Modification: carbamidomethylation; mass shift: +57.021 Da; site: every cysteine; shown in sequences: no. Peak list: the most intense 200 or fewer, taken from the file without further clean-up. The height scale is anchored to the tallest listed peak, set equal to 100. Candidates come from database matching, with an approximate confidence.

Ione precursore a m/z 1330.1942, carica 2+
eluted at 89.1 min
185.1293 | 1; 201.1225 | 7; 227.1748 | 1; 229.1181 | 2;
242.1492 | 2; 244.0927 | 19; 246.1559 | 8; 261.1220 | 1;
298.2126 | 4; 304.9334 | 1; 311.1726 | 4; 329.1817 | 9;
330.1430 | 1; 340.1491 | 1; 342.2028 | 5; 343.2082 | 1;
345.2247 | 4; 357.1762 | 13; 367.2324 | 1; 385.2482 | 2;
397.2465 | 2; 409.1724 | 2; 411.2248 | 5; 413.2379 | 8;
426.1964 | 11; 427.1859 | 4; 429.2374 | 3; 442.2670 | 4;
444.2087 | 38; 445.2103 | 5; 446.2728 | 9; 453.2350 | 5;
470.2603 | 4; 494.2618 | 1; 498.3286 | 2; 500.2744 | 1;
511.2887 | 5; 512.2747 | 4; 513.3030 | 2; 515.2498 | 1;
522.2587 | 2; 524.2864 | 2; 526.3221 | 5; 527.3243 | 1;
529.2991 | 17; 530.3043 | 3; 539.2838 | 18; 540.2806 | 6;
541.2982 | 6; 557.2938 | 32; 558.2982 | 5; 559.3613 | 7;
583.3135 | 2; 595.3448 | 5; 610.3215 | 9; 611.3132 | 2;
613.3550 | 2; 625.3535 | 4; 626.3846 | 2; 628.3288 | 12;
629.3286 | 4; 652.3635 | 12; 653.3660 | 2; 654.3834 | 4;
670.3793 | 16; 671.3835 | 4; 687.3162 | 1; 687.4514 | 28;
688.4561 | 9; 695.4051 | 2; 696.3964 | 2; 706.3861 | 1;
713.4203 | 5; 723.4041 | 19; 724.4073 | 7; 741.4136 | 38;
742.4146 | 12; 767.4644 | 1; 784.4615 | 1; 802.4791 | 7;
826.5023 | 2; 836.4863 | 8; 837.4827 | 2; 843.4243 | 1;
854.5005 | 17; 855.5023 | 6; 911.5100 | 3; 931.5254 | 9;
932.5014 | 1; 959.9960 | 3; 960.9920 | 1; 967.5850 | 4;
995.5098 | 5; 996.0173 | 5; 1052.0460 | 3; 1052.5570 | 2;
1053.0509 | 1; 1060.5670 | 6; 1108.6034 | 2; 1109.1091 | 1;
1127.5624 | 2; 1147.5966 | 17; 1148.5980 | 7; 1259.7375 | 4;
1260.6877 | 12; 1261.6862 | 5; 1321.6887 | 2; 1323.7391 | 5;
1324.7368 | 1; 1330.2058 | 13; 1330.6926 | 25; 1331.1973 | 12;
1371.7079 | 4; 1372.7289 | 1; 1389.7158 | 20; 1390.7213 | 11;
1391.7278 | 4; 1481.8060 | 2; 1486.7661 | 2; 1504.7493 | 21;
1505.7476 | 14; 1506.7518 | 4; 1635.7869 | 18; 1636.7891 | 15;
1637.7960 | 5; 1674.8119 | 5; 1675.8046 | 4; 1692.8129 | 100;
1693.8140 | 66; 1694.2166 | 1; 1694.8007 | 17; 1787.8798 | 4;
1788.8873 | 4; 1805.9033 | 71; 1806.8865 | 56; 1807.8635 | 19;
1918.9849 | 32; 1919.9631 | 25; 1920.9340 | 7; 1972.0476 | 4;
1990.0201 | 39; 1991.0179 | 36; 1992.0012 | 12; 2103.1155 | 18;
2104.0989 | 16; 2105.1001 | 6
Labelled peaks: y15 at 1692.8129, y16 at 1805.9033, y15 13C at 1693.8140, y18 at 1990.0201, b4 at 444.2087, b7 at 741.4136, y18 13C at 1991.0179, b5 at 557.2938, y17 at 1918.9849, y6 at 687.4514, y13 at 1504.7493, y12 at 1389.7158, internal-QD at 244.0927, b7-H2O at 723.4041, y19 at 2103.1155, b5-H2O at 539.2838, y14 at 1635.7869, a5 at 529.2991, y10 at 1147.5966, b8 at 854.5005, b6 at 670.3793, y14 13C at 1636.7891, y13 13C at 1505.7476, precursor++ at 1330.2058, internal-LQD at 357.1762, y11 at 1260.6877, b6-H2O at 652.3635, b7 13C at 742.4146, y12 13C at 1390.7213, b4-H2O at 426.1964, y4 at 446.2728, y6 13C at 688.4561, b3 at 329.1817, y8 at 931.5254, b8-H2O at 836.4863, y2 at 246.1559, internal-DIIA at 413.2379, b2 at 201.1225, y7 at 802.4791, y10 13C at 1148.5980, y5 at 559.3613, b7-H2O 13C at 724.4073, b8 13C at 855.5023, y9 at 1060.5670, internal-DII at 342.2028, b4 13C at 445.2103, y15-H2O at 1674.8119, y11 13C at 1261.6862, y18++ at 995.5098, a7 at 713.4203, y14 13C2 at 1637.7960, y18++ 13C at 996.0173, b5 13C at 558.2982, internal-IIA at 298.2126, y3 at 345.2247, b9 at 967.5850, internal-LQDI at 470.2603, y16-H2O at 1787.8798, b6 13C at 671.3835, b4-NH3 at 427.1859, y12-H2O at 1371.7079, y15-H2O 13C at 1675.8046, y16-H2O 13C at 1788.8873, y12 13C2 at 1391.7278, y13 13C2 at 1506.7518, b3-H2O at 311.1726, y17++ at 959.9960, y19++ at 1052.0460, a5 13C at 530.3043, internal-DI at 229.1181, y19++ 13C at 1052.5570, internal-LTVA at 385.2482, b6-H2O 13C at 653.3660, internal-LQ at 242.1492, b8-H2O 13C at 837.4827, precursor-NH3++ at 1321.6887, a8 at 826.5023, y20++ at 1108.6034, y20++ 13C at 1109.1091, y19++ 13C2 at 1053.0509, y7-H2O at 784.4615, internal-II at 227.1748, internal-IA at 185.1293, internal-DII 13C at 343.2082
Likeliest peptide: SLQDIIAILGMDELSEEDKLTVAR
Confidence in the match: secure
Modified residues: none | Error: -1.8 ppm | Intensity explained: 75% | Backbone bonds with an ion: 21 of 23 | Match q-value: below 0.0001 | Order taken from the database: S1-L2, A23-R24

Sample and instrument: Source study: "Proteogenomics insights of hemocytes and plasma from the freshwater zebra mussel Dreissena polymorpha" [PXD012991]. Biological source: Dreissena polymorpha. Digestion: trypsin. MS instrument: Q Exactive.